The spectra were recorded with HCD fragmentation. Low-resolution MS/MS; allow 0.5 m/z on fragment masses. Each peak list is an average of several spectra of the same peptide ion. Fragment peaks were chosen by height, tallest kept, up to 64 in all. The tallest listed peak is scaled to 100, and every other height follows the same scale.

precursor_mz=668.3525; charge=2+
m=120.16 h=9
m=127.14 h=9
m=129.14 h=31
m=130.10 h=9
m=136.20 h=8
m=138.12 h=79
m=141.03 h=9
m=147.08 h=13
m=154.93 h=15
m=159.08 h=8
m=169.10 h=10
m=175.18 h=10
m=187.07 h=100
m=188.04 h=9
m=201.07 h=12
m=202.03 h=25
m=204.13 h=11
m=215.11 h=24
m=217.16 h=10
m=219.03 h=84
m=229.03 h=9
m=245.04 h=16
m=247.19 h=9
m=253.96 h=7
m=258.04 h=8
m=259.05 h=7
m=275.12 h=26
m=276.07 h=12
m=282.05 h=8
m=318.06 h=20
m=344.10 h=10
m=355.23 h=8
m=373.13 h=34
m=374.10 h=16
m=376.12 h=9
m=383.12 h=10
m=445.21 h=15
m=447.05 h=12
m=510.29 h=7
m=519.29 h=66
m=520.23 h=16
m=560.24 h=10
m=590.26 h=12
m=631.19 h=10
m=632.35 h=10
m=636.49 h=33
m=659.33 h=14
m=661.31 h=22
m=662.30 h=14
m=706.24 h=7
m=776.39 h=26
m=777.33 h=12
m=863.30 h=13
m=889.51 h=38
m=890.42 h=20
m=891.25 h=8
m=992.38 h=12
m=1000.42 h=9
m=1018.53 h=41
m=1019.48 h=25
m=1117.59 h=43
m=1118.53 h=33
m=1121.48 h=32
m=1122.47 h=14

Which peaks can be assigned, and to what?
147.08 y1+ +K
275.12 y2+ +K
519.29 y4+ +PF
590.26 y5+ +A
661.31 y6+ +A
776.39 y7+ +D
889.51 y8+ +L
445.21 y8++
1018.53 y9+ +E
1117.59 y10+ +V
219.03 b2+ +AM[Oxidation]
318.06 b3+ +V
447.05 b4+ +E
560.24 b5+ +L
129.14 y1-H2O+
258.04 y2-NH3+
201.07 b2-H2O+
659.33 precursor-H2O++
120.16 imm(F)
520.23 y4+ isotope
777.33 y7+ isotope
890.42 y8+ isotope
1019.48 y9+ isotope
1118.53 y10+ isotope

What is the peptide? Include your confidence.
AM[Oxidation]VELDAAPFKK (prob. 0.99)